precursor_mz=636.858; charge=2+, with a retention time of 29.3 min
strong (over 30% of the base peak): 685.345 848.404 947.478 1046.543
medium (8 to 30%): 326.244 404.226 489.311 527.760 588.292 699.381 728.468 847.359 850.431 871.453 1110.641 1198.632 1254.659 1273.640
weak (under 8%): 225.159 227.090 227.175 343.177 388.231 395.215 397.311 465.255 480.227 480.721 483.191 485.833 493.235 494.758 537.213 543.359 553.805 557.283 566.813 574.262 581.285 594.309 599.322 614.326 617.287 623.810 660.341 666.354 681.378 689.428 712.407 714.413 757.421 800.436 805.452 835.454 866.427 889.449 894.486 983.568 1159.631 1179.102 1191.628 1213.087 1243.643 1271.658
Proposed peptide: unassigned

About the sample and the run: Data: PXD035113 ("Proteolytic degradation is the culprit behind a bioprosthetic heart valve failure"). Sampled organism(s): Homo sapiens. Proteolysis was carried out with trypsin. The mass spectrometer was maXis.